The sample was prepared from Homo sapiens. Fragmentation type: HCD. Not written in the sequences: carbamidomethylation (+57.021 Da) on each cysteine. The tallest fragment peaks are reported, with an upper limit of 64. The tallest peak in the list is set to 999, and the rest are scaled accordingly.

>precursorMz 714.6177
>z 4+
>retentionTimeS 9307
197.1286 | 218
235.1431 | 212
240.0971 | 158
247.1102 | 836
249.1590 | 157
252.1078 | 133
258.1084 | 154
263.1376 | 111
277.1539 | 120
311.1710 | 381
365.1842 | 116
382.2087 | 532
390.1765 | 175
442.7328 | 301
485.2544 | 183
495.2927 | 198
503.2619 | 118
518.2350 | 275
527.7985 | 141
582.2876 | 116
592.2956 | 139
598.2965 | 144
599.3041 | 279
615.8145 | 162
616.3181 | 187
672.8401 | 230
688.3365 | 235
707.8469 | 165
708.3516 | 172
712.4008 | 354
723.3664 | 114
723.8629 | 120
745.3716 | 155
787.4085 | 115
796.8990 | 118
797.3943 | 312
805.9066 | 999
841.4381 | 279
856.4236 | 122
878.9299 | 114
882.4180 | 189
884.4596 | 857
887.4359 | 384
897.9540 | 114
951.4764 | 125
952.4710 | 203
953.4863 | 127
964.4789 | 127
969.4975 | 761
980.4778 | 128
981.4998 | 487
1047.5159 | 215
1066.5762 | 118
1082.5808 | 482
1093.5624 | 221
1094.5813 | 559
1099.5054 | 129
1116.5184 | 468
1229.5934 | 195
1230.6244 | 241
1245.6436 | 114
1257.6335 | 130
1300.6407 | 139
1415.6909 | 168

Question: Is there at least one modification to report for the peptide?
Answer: No reportable modification.

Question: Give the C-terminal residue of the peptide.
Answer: That is phenylalanine (F).

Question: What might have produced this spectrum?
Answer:
- LKENNIEQIYPVNAISFHNIHNTF - 99%

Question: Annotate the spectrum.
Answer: 805.9066 = y14(2+) | 969.4975 = b8 | 382.2087 = internal PVNA | 1082.5808 = b9 | 1116.5184 = y9 | 887.4359 = y15(2+) | 311.1710 = internal PVN | 712.4008 = b6 | 797.3943 = y14-NH3(2+) | 841.4381 = b7 | 518.2350 = y4 | 197.1286 = internal PV | 952.4710 = b8-NH3 | 495.2927 = internal PVNAI | 1229.5934 = y10 | 882.4180 = y7 | 485.2544 = b8(2+) | 708.3516 = y12(2+) M+1 | 707.8469 = y12(2+) | 240.0971 = internal EQ-H2O | 249.1590 = internal IY-CO | 258.1084 = internal EQ | 1300.6407 = y11 | 252.1078 = internal HN | 277.1539 = internal IY | 796.8990 = y14-H2O(2+) | 582.2876 = b5-NH3 | 878.9299 = y15-NH3(2+) | 1245.6436 = b10

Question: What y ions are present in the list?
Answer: y4, y7, y9, y10, y11, y12, y14 and y15.